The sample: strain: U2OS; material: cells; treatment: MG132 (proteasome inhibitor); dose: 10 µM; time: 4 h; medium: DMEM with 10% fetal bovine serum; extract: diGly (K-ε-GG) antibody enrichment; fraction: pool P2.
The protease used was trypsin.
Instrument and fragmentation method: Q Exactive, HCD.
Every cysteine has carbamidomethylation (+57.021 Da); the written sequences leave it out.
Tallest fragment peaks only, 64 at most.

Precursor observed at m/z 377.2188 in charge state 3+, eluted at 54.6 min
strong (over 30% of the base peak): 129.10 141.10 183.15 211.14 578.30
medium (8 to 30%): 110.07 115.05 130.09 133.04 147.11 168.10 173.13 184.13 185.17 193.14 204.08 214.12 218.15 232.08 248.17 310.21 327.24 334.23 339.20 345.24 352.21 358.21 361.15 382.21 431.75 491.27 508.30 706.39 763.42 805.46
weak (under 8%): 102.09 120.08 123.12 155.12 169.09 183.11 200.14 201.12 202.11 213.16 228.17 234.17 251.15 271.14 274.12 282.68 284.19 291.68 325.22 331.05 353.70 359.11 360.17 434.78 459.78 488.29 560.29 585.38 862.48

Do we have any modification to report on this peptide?
Yes, the peptide carries a diglycine remnant of ubiquitin on K4.

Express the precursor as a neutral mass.
The value is 1128.635 Da, the product of (m/z − 1.00728) and 3.

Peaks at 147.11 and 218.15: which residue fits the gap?
They sit 71.04 apart, and that matches alanine (A) (residue mass 71.04).

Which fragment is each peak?
129.10 → y1-H2O
130.09 → y1-NH3
133.04 → Imm-C(cam)
147.11 → y1
183.15 → a2
185.17 → internal-LV-CO
200.14 → y2-H2O
201.12 → y2-NH3
204.08 → internal-CA-CO
211.14 → b2
213.16 → internal-LV
218.15 → y2
232.08 → internal-CA
274.12 → internal-LC
310.21 → b3
360.17 → y3-H2O
361.15 → y3-NH3
491.27 → y4
560.29 → y5-H2O
578.30 → y5

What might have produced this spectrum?
PLVK[+114.0429]SLCAK, 0.99

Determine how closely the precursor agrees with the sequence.
Calc. m/z 377.2181, error +1.8 ppm.

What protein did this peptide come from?
Acyl-CoA 6-desaturase (FADS2, O95864), residues 401 to 409 (other genes whose proteins hold it: 1).